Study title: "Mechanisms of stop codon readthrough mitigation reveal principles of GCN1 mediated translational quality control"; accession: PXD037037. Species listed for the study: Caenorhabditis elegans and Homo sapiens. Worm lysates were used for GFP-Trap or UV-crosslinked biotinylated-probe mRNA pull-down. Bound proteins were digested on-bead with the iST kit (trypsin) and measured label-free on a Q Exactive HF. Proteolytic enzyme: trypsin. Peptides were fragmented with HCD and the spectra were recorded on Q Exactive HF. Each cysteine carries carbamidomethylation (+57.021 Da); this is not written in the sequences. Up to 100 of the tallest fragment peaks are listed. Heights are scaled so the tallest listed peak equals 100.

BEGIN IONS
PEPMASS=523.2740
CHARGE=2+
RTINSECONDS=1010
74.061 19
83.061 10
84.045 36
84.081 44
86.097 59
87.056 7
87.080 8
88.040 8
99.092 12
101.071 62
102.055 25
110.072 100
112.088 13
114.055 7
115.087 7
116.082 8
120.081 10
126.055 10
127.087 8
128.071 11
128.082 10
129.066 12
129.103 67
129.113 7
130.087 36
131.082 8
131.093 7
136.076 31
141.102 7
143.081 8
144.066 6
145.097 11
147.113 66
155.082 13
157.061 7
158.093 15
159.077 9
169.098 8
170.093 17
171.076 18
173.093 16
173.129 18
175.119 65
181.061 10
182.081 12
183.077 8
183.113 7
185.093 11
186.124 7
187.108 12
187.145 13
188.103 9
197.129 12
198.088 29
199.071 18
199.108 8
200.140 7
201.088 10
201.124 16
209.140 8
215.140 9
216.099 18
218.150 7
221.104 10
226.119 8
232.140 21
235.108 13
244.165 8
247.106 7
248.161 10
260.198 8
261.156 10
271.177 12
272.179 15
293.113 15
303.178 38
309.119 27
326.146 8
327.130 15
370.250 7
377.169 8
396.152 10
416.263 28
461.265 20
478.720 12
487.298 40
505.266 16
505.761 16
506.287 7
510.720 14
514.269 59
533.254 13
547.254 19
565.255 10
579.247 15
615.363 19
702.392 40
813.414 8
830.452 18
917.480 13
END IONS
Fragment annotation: Q-NH3 immonium = 84.045 | L/I immonium = 86.097 | a1 = 101.071 | R-NH3 immonium = 112.088 | R immonium = 129.113 | y1-NH3 = 158.093 | y1 = 175.119 | a2 = 188.103 | b2-H2O = 198.088 | b2-NH3 = 199.071 | b2 = 216.099 | y2 = 232.140 | y3 = 303.178 | b3-H2O = 326.146 | b3-NH3 = 327.130 | y4 = 416.263 | y5 = 487.298 | prec-H2O++ = 514.269 | y6 = 615.363 | y7 = 702.392 | y8-NH3 = 813.414 | y8 = 830.452 | y9 = 917.480
First choice: QSQSQAIAGR
Estimated probability: 99%
Other candidates: none found
Matched intensity: 36%; Taxon: Caenorhabditis elegans